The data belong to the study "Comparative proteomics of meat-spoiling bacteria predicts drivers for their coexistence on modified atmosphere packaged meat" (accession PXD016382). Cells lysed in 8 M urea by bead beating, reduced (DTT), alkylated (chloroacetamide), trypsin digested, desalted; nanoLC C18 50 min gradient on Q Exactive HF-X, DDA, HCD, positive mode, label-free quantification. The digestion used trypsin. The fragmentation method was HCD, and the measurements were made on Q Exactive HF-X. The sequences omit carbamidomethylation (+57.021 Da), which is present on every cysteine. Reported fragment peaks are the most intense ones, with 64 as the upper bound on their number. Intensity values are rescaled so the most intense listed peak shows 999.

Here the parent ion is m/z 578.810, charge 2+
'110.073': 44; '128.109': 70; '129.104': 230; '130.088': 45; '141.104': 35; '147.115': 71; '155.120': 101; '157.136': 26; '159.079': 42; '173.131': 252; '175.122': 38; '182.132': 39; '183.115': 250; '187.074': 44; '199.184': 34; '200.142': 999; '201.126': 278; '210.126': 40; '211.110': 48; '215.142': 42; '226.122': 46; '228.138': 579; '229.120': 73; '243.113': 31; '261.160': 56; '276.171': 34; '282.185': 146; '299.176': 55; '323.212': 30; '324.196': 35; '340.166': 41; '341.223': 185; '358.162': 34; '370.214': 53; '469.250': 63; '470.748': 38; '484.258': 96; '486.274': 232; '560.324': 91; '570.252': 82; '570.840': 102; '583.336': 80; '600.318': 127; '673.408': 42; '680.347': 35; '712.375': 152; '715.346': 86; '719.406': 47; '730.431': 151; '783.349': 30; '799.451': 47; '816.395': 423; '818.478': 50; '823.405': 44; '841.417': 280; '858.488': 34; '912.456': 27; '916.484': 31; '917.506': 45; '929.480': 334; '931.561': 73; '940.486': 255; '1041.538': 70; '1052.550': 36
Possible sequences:
#1 NLITDNPQNK	very strong
Modifications: none
Chemical formula: C48H81N15O18
Calculated mass: 1155.5884 Da
Explained intensity: 51%
Cleavages seen: 7 of 9
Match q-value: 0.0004
Observed mass: 1155.605 Da
Peak identities:
'110.073': 44 "unknown"; '128.109': 70 "unknown"; '129.104': 230 "y1-H2O+"; '130.088': 45 "y1-NH3+"; '141.104': 35 "unknown"; '147.115': 71 "y1+"; '155.120': 101 "unknown"; '157.136': 26 "unknown"; '159.079': 42 "unknown"; '173.131': 252 "unknown"; '175.122': 38 "unknown"; '182.132': 39 "unknown"; '183.115': 250 "unknown"; '187.074': 44 "unknown"; '199.184': 34 "unknown"; '200.142': 999 "a2+"; '201.126': 278 "unknown"; '210.126': 40 "b2-H2O+"; '211.110': 48 "b2-NH3+"; '215.142': 42 "int(IT)"; '226.122': 46 "int(PQ)"; '228.138': 579 "b2+"; '229.120': 73 "unknown"; '243.113': 31 "int(QN)"; '261.160': 56 "y2+"; '276.171': 34 "unknown"; '282.185': 146 "unknown"; '299.176': 55 "unknown"; '323.212': 30 "b3-H2O+"; '324.196': 35 "b3-NH3+"; '340.166': 41 "int(NPQ)"; '341.223': 185 "b3+"; '358.162': 34 "unknown"; '370.214': 53 "unknown"; '469.250': 63 "y4-NH3+"; '470.748': 38 "unknown"; '484.258': 96 "unknown"; '486.274': 232 "y4+"; '560.324': 91 "unknown"; '570.252': 82 "unknown"; '570.840': 102 "unknown"; '583.336': 80 "unknown"; '600.318': 127 "y5+"; '673.408': 42 "unknown"; '680.347': 35 "unknown"; '712.375': 152 "unknown"; '715.346': 86 "y6+"; '719.406': 47 "unknown"; '730.431': 151 "unknown"; '783.349': 30 "unknown"; '799.451': 47 "unknown"; '816.395': 423 "y7+"; '818.478': 50 "unknown"; '823.405': 44 "unknown"; '841.417': 280 "unknown"; '858.488': 34 "unknown"; '912.456': 27 "y8-NH3+"; '916.484': 31 "unknown"; '917.506': 45 "unknown"; '929.480': 334 "y8+"; '931.561': 73 "unknown"; '940.486': 255 "unknown"; '1041.538': 70 "unknown"; '1052.550': 36 "unknown"
Another precursor seems to contribute: DANQGINAVTR (2+), giving 175.122 y1+, 187.074 b2+, 276.171 y2+, 560.324 y5+, 673.408 y6+, 730.431 y7+, 858.488 y8+